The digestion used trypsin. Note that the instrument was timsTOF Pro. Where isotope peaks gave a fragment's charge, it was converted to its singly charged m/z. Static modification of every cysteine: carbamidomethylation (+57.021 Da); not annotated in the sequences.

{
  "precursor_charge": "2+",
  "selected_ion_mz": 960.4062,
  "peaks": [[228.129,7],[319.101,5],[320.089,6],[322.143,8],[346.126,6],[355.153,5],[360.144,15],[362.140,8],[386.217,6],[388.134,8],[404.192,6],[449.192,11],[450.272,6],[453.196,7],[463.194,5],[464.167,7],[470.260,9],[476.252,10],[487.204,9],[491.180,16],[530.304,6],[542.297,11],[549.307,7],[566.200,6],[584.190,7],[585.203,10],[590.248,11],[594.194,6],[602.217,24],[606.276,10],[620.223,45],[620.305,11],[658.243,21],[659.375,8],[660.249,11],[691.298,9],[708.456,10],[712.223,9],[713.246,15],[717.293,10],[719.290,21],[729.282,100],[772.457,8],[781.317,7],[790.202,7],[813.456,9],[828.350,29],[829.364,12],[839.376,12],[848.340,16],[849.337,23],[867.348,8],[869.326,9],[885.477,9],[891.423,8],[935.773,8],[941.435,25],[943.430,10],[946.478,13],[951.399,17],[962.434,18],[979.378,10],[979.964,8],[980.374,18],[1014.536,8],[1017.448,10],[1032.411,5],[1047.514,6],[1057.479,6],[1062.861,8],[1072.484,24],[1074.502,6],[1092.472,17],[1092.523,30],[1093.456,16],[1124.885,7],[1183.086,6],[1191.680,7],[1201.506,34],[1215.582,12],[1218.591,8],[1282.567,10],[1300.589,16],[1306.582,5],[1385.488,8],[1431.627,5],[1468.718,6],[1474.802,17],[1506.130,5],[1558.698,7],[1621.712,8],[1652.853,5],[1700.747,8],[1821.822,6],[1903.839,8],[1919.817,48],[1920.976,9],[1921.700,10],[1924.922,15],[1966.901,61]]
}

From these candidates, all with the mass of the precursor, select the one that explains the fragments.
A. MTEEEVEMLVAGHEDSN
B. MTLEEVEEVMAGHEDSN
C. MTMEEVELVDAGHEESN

A, which is MTEEEVEMLVAGHEDSN. The matched b and y ions number 17 for A, 4 for B and 1 for C.

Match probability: 0.99
Annotation: 360.144 int. TEE; 362.140 b3; 388.134 int. EEE; 464.167 y4; 487.204 int. EEEV; 491.180 b4; 584.190 y5-NH3; 602.217 b5-H2O; 620.223 b5; 658.243 y6; 691.298 a6; 719.290 b6; 729.282 y7; 828.350 y8; 848.340 b7; 941.435 y9; 951.399 precursor-H2O^2; 979.378 b8; 1072.484 y10; 1092.472 b9; 1201.506 y11; 1282.567 y12-H2O; 1300.589 y12; 1558.698 y14; 1700.747 b15; 1919.817 precursor